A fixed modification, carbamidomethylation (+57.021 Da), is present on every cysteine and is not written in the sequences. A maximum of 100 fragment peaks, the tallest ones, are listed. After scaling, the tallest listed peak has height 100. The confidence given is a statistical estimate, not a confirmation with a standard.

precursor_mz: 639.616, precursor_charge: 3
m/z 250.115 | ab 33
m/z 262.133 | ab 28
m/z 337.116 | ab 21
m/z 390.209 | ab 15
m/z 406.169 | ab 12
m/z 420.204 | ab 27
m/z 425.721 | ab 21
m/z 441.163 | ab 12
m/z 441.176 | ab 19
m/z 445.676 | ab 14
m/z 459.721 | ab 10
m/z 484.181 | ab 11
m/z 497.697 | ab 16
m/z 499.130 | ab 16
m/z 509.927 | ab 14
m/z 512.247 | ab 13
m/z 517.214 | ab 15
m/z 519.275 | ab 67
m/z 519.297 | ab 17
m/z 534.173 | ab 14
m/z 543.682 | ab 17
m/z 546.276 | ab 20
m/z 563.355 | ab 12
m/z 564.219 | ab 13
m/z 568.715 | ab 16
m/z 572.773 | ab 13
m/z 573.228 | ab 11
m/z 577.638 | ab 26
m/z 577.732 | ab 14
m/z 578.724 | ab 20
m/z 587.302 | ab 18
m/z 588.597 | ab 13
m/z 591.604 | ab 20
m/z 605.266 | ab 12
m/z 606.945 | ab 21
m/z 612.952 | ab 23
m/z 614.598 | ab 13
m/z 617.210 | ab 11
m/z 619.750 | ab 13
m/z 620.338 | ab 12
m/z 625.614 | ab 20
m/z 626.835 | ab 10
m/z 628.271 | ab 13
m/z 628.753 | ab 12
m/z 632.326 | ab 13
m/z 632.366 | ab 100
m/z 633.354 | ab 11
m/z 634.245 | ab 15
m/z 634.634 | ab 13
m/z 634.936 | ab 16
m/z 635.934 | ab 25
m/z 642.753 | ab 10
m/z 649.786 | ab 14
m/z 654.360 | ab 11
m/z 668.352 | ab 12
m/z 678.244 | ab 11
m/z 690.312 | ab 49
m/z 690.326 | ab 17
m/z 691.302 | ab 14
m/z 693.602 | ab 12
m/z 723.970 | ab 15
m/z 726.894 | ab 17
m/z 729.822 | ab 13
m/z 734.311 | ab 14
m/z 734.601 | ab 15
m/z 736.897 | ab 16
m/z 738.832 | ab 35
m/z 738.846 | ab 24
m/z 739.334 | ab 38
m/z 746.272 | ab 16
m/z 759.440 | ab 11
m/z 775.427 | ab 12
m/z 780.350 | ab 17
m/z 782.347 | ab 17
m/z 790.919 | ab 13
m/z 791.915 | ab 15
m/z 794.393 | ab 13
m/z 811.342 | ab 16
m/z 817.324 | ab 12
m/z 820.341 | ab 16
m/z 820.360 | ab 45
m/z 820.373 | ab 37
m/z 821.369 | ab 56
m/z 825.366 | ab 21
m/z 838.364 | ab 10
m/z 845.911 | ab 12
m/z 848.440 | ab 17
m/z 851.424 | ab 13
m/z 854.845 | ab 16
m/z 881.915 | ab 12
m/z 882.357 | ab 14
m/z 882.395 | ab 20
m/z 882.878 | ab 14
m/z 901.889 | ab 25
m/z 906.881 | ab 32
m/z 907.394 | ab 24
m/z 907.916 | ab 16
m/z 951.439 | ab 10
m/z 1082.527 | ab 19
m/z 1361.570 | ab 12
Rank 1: NYYPHCMTSMIVGTDK - 99%
Modified residues: only the fixed ones | Formula: C82H125N21O26S3 | Calculated mass: 1915.8267 Da | Explained intensity: 29% | Bond coverage: 10 of 15 | Protein's organism: Candidatus Lokiarchaeum
Peak annotations: y(4)+ (420.204) | y(5)+ (519.275) | y(6)+ (632.366) | y(8)++ (425.721) | y(10)+ (1082.527) | y(12)++ (690.312) | y(13)++ (738.832) | y(14)++ (820.373) | y(15)++ (901.889) | b(3)+ (441.176) | b(9)++ (577.732) | y(13)-H2O++ (729.822) | b(6)-H2O+ (817.324) | b(9)-H2O++ (568.715) | b(10)-H2O++ (634.245) | a(2)+ (250.115) | y(13)++ isotope (739.334)

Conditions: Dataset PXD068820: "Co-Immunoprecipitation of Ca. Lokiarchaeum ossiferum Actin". Origin (species): Candidatus Lokiarchaeum ossiferum. Mild formaldehyde crosslinking, detergent lysis, anti-Lokiactin or IgG magnetic-bead IP; on-bead LysC/trypsin digestion, C18 StageTips; nanoLC (Aurora C18, 60 min gradient) on timsTOF HT in DDA-PASEF mode; FragPipe label-free quantification. Conditions of this sample: material: formaldehyde-crosslinked cell lysate; treatment: anti-Lokiactin antibody pull-down; extract: immunoprecipitation, on-bead digest. The digesting enzyme was trypsin. Instrument: timsTOF HT.